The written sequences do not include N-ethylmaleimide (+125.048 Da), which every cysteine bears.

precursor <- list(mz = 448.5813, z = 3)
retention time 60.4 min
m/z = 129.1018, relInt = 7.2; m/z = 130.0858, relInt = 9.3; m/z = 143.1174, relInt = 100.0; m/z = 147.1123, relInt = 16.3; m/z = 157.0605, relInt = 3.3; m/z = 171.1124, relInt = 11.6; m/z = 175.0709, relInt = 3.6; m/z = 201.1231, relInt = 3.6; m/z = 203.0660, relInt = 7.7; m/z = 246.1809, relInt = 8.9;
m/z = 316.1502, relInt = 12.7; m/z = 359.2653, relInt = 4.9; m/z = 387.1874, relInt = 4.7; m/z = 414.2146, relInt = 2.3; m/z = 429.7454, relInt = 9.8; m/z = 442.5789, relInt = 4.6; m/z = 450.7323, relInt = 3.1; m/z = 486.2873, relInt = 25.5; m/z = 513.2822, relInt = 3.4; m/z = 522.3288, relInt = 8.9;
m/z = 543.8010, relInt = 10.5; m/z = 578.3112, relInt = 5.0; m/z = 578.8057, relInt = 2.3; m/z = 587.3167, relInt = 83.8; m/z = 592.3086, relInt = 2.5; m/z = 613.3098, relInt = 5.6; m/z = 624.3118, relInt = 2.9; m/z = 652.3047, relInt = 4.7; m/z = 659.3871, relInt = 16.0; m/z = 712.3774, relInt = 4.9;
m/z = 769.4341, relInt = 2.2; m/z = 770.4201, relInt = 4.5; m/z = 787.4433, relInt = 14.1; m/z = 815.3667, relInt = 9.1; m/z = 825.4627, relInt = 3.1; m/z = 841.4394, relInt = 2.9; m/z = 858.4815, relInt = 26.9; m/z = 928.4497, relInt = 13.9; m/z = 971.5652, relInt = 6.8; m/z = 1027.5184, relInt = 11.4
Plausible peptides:
  GISDLAQHYLVK: 99%
Mods: none | Precursor error: -1.8 ppm | Explained intensity: 86% | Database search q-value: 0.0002 | Neutral mass: 1342.722 Da | Order not shown by the fragments: G1-I2
Peaks accounted for: 147.1123 is y1 | 246.1809 is y2 | 359.2653 is y3 | 522.3288 is y4 | 659.3871 is y5 | 787.4433 is y6 | 858.4815 is y7 | 429.7454 is y7 2+ | 971.5652 is y8 | 486.2873 is y8 2+ | 543.8010 is y9 2+ | 587.3167 is y10 2+ | 171.1124 is b2 | 129.1018 is y1-H2O | 130.0858 is y1-NH3 | 770.4201 is y6-NH3 | 578.3112 is y10-H2O 2+ | 578.8057 is y10-NH3 2+ | 143.1174 is a2 | 442.5789 is p-H2O 3+ | 175.0709 is internal-SD-CO | 201.1231 is internal-IS | 203.0660 is internal-SD | 316.1502 is internal-ISD | 387.1874 is internal-SDLA | 414.2146 is internal-HYL | 513.2822 is internal-HYLV

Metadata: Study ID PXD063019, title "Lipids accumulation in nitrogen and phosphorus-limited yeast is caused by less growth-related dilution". Organisms in this study: Yarrowia lipolytica and Rhodotorula toruloides. Sample conditions: strain: IFO0880; material: cells; method: label-free data-dependent acquisition, Orbitrap Fusion Lumos. Digestion protease: trypsin. For these spectra the fragmentation method was HCD.